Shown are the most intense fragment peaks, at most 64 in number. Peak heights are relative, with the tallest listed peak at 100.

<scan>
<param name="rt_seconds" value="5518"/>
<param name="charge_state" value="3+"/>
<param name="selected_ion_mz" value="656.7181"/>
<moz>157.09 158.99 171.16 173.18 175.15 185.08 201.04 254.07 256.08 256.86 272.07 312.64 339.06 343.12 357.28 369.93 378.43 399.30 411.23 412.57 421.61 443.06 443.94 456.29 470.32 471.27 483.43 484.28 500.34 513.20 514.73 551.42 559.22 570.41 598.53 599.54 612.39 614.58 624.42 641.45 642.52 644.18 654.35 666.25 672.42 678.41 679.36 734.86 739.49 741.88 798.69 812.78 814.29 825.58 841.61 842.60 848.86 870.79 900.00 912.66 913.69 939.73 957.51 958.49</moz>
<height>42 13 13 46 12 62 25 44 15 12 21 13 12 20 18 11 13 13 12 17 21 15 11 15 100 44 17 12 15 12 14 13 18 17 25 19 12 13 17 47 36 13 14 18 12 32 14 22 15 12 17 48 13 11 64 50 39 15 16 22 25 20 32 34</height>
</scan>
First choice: LASIALDGTDVASIK[Carbamyl]PLLK (70%) / LASIALDGTDVASIKPLLK[Carbamyl] (15%)
The peaks do not settle the modification site.
Source protein: Large ribosomal subunit protein uL10 (rplJ, A9W8N6)
Protein positions: 57-75
Species: Methylorubrum extorquens
Ions assigned, assuming the first: 157.09 (a2+), 185.08 (b2+), 357.28 (a4+), 456.29 (b5+), 470.32 (y4+), 551.42 (b6-H2O+), 614.58 (y11++), 624.42 (y5-NH3+), 641.45 (y5+), 798.69 (b16++), 841.61 (y7+), 848.86 (y16++), 912.66 (y8+), 957.51 (b10+)

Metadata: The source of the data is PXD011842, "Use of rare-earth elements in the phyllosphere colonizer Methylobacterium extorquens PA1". Sample origin: Methylorubrum extorquens PA1. Recorded for this sample: strain: PA1; material: bacterial cells. Proteolysis: trypsin. Instrument: Orbitrap Fusion; fragmentation: HCD. MS2 resolution: low (0.5 m/z tolerance).